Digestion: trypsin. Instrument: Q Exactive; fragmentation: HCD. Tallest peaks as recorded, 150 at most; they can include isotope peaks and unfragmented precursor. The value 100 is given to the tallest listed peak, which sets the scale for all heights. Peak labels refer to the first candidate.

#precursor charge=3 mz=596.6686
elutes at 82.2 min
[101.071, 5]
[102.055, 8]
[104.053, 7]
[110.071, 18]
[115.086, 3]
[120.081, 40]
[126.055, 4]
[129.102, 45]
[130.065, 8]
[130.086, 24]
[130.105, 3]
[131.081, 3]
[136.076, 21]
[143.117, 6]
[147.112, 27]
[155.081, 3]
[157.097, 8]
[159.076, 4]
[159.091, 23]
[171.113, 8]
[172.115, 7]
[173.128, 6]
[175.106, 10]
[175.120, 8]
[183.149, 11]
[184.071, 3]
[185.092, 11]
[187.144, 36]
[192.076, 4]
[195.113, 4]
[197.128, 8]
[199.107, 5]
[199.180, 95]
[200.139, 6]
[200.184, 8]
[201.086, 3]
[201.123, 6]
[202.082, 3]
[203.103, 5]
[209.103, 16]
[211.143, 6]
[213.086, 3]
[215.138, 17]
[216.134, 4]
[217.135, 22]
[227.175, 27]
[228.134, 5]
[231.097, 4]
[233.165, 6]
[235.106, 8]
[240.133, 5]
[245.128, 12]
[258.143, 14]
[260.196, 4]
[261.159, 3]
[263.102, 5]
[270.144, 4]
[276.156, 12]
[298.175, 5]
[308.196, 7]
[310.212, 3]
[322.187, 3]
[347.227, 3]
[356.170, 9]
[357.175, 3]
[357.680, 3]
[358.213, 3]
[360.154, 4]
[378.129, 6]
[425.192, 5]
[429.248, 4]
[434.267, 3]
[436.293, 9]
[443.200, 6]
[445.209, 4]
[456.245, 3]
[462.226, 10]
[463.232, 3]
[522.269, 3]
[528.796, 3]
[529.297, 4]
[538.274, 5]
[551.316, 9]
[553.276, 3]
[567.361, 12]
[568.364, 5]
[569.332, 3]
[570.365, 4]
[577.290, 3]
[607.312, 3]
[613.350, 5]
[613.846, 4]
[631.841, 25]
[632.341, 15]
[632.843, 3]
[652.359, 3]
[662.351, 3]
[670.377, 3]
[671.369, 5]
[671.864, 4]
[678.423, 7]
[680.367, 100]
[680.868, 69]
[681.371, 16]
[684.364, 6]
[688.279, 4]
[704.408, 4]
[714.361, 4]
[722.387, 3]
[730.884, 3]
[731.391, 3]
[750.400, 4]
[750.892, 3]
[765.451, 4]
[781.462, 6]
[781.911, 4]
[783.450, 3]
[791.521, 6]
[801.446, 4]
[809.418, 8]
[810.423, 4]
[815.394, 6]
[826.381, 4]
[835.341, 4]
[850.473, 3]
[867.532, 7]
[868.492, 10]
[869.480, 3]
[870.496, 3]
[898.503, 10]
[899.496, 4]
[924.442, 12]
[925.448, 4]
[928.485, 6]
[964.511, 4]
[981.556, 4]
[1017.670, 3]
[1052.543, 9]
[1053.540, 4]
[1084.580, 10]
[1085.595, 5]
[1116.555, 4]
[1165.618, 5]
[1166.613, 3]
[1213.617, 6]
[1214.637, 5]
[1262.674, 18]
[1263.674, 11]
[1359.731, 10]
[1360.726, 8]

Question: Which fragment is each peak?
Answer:
| m/z | ion |
|---|---|
| 147.112 | y1 |
| 276.156 | y2 |
| 662.351 | y5 |
| 809.418 | y6 |
| 924.442 | y7 |
| 1052.543 | y8 |
| 1165.618 | y9 |
| 1262.674 | y10 |
| 631.841 | y10++ |
| 1359.731 | y11 |
| 680.367 | y11++ |
| 730.884 | y12++ |
| 227.175 | b2 |
| 129.102 | y1-H2O |
| 130.086 | y1-NH3 |
| 258.143 | y2-H2O |
| 445.209 | y3-NH3 |
| 671.369 | y11-H2O++ |
| 722.387 | y12-NH3++ |
| 310.212 | b3-H2O |
| 199.180 | a2 |
| 171.113 | internal-TP-CO |
| 173.128 | internal-SL-CO |
| 175.106 | internal-TT-CO |
| 183.149 | internal-PL-CO |
| 185.092 | internal-TT-H2O |
| 187.144 | internal-IT-CO |
| 195.113 | internal-PP |
| 197.128 | internal-IT-H2O |
| 199.107 | internal-TP |
| 201.123 | internal-SL |
| 203.103 | internal-TT |
| 211.143 | internal-PL |
| 215.138 | internal-IT |
| 235.106 | internal-FS |
| 263.102 | internal-DF |
| 308.196 | internal-PPL |
| 436.293 | internal-PPLK |
| 551.316 | internal-PPLKD |
| 102.055 | imm(E) |
| 120.081 | imm(F) |
| 159.091 | imm(W) |
| 130.105 | y1-H2O isotope |
| 200.184 | a2 isotope |
| 632.341 | y10++ isotope |
| 632.843 | y10++ 2nd isotope |
| 671.864 | y11-H2O++ isotope |
| 680.868 | y11++ isotope |
| 681.371 | y11++ 2nd isotope |
| 731.391 | y12++ isotope |
| 810.423 | y6 isotope |
| 925.448 | y7 isotope |
| 1053.540 | y8 isotope |
| 1166.613 | y9 isotope |
| 1263.674 | y10 isotope |
| 1360.726 | y11 isotope |

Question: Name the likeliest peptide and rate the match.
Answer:
1. IITTPPLKDFSLWEK - confident